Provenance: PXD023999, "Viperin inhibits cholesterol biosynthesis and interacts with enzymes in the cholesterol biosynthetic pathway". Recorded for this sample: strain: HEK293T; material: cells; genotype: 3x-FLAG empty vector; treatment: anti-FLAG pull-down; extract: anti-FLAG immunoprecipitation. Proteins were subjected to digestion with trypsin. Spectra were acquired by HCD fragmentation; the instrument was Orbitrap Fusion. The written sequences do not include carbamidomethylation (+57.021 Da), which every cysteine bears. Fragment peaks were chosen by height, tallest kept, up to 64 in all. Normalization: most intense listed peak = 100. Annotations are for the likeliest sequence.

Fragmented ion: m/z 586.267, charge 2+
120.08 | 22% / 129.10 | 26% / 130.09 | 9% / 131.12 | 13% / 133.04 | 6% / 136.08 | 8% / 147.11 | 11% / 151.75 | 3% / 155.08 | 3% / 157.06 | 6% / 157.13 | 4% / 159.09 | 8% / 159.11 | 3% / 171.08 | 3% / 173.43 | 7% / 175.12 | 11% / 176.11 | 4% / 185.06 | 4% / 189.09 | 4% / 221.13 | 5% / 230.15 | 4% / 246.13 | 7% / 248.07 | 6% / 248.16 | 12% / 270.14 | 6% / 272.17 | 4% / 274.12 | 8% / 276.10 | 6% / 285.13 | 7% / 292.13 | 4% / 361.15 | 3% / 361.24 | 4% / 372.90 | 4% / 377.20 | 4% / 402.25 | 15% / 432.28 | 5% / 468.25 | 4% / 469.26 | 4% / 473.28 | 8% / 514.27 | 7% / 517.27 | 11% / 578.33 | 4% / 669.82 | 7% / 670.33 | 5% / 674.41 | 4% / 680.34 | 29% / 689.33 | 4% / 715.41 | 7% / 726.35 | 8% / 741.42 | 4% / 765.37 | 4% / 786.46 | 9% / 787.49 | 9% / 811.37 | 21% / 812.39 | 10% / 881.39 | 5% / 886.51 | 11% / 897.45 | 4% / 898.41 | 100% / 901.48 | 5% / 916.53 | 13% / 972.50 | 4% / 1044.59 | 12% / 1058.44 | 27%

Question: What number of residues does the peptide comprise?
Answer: Length: 9 residues.

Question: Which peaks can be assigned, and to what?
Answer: 175.12 [y1 +R] | 402.25 [y3 +NL] | 517.27 [y4 +D] | 680.34 [y5 +Y] | 811.37 [y6 +M] | 898.41 [y7 +S] | 1058.44 [y8 +C] | 274.12 [b2 +IC] | 361.15 [b3 +S] | 881.39 [y7-NH3] | 246.13 [a2] | 248.07 [int. CS] | 133.04 [imm(C(cam))] | 136.08 [imm(Y)]

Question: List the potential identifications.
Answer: ICSMYDNLR, confident, 99%
Further peaks fit a co-eluting peptide: KQELLEALTK [z=2] - 147.11 [y1] | 248.16 [y2] | 361.24 [y3] | 432.28 [y4] | 674.41 [y6] | 741.42 [b6] | 787.49 [y7] | 916.53 [y8] | 1044.59 [y9]